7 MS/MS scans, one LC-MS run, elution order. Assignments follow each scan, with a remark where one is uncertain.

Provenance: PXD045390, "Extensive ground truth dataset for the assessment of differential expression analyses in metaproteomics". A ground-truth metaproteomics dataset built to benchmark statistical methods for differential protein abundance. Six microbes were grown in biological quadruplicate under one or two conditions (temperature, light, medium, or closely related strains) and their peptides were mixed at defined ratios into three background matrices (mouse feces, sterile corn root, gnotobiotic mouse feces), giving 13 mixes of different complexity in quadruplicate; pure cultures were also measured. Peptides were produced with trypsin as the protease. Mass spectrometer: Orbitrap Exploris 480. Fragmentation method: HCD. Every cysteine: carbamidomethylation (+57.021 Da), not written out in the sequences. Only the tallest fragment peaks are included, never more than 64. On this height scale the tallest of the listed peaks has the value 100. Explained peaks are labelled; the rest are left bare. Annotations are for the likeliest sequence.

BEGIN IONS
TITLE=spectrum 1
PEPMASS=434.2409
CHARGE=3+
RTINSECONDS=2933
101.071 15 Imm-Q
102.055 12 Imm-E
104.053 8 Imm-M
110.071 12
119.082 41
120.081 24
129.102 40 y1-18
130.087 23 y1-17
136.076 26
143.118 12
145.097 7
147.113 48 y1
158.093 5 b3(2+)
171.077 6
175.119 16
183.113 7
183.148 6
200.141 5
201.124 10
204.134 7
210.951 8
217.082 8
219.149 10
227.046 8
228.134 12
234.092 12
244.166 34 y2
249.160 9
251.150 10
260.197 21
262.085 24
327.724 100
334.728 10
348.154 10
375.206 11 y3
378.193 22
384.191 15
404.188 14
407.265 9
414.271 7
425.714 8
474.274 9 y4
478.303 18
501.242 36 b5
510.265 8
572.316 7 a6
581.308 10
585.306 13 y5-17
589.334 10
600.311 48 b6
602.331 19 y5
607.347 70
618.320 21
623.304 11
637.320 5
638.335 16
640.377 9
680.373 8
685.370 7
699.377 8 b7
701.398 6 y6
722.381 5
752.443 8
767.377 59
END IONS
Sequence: GRTGEVVQVMPK [0.99]
Molecular formula: C55H97N17O17S
Calculated mass: 1299.6969 Da
Intensity explained: 31%
Bonds covered: 8 of 11
Another precursor seems to contribute: TCEAFIK/2 at m/z 434.71, with y2 (260.197) | b2 (262.085) | y3 (407.265) | y4 (478.303) | y5 (607.347) | y6 (767.377)

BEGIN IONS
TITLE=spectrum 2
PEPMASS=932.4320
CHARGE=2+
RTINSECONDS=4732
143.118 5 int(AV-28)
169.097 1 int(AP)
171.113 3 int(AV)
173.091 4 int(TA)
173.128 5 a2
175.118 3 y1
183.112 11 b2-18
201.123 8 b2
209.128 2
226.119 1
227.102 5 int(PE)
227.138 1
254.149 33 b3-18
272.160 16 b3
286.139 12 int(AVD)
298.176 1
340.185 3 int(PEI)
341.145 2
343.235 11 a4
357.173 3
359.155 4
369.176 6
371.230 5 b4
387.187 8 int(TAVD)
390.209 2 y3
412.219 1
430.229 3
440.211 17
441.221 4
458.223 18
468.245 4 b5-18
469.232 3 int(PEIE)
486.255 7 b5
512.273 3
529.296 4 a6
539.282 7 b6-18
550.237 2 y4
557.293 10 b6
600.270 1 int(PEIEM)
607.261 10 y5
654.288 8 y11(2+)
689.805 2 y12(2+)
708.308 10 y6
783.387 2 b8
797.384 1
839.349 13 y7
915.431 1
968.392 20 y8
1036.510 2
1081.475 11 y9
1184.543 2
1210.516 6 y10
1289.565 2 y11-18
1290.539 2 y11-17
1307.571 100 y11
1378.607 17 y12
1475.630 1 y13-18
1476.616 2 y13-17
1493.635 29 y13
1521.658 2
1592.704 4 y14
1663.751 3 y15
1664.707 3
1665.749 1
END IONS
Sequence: VTAVDAPEIEMTGCNTR [0.99]
Molecular formula: C75H126N22O29S2
Calculated mass: 1862.8502 Da
Intensity explained: 84%
Bonds covered: 14 of 16

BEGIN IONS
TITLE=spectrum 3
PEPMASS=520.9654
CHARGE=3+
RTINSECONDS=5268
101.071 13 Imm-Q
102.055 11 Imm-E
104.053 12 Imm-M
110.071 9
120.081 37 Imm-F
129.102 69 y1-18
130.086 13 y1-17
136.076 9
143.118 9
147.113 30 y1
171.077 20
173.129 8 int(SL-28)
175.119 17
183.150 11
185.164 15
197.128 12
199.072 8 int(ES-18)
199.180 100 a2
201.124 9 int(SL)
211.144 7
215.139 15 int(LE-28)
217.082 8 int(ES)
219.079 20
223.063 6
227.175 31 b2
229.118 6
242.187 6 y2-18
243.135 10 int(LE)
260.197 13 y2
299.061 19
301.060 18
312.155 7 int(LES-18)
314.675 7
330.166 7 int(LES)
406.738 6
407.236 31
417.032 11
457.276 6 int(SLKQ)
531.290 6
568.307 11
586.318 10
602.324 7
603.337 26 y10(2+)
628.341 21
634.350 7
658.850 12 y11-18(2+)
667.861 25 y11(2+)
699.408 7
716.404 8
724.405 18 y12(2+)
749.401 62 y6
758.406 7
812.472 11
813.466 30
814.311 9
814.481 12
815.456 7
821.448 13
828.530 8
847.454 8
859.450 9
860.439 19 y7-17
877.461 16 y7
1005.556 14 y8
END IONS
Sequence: ILESLKQPNFMLK [0.99]
Molecular formula: C72H121N17O19S
Calculated mass: 1559.8745 Da
Intensity explained: 59%
Bonds covered: 8 of 12

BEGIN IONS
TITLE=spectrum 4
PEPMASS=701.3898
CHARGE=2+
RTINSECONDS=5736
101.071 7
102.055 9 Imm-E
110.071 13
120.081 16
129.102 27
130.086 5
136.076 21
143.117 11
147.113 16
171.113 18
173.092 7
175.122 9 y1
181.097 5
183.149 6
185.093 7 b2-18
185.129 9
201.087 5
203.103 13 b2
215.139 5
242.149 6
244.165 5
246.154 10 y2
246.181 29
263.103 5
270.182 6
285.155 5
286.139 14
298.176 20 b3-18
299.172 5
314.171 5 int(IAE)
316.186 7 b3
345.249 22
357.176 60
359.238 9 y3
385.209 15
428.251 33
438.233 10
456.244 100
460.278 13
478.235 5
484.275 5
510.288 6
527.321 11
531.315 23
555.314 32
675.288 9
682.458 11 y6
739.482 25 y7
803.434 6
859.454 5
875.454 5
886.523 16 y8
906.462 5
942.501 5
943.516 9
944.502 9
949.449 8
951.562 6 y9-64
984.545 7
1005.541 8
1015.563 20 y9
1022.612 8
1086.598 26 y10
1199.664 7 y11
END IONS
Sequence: TTIAEM[Oxidation]GPLLLAR [0.99]
Molecular formula: C61H108N16O19S
Calculated mass: 1400.7697 Da
Intensity explained: 23%
Bonds covered: 9 of 12

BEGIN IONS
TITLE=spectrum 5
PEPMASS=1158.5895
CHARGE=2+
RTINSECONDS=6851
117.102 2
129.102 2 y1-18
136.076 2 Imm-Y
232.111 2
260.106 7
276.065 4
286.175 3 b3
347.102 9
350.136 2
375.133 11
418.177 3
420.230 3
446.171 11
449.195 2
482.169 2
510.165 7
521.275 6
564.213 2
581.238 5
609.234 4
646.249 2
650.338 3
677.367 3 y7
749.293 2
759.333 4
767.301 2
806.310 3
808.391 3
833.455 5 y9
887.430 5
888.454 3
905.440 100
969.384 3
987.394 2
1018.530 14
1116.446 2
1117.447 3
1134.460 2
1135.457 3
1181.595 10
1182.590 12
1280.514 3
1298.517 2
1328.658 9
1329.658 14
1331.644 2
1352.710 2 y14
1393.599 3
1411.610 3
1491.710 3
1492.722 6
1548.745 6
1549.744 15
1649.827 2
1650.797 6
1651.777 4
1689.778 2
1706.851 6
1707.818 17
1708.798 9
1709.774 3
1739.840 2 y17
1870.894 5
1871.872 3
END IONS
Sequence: SVVYKEEEGSYLVGVLAGMASK [0.60]; something unlisted [0.40]
Another precursor seems to contribute: VCDAYGTGYFYIPGTETCLK/2 at m/z 1158.02, with b2 (260.106) | b3 (375.133) | b4 (446.171) | y4 (521.275) | b5 (609.234) | b7 (767.301) | y8 (905.440) | b10 (1134.460) | y11 (1328.658) | y12 (1491.710) | y13 (1548.745)

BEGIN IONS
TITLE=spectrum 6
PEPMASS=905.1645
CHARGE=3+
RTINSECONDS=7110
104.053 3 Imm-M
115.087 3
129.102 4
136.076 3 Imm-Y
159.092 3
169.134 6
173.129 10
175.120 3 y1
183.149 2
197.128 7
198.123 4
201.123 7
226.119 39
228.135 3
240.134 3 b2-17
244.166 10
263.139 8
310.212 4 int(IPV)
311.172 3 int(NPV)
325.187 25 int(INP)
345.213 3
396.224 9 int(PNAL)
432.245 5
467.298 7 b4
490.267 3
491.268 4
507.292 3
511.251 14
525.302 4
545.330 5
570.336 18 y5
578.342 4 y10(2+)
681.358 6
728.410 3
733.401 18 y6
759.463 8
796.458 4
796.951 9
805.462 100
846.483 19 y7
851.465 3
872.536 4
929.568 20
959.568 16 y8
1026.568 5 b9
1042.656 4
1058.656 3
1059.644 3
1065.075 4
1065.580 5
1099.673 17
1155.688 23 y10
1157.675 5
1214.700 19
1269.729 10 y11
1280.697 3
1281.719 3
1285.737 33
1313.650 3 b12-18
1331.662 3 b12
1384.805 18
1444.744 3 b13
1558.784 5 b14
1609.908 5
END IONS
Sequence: KQPIPVYAEMSSINPVILYPNALR [0.90]
Molecular formula: C125H201N31O34S
Calculated mass: 2712.4673 Da
Intensity explained: 31%
Bonds covered: 10 of 23

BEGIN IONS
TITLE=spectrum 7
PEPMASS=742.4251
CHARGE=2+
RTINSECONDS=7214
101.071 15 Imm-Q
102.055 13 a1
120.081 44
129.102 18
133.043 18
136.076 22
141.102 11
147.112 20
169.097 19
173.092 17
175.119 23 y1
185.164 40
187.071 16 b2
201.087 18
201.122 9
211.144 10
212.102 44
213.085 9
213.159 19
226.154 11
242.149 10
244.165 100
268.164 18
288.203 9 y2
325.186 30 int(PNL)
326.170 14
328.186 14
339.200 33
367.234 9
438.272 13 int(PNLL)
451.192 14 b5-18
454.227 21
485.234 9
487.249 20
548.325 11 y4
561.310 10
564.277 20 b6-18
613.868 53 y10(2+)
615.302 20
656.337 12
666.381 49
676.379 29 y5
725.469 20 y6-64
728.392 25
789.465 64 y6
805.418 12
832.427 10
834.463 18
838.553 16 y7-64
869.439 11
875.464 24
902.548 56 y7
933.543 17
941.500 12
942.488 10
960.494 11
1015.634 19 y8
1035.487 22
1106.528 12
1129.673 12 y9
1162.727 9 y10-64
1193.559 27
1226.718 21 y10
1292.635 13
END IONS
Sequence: EGAPNLLLQM[Oxidation]LLR [0.90]
Molecular formula: C65H114N18O19S
Calculated mass: 1482.8228 Da
Intensity explained: 34%
Bonds covered: 10 of 12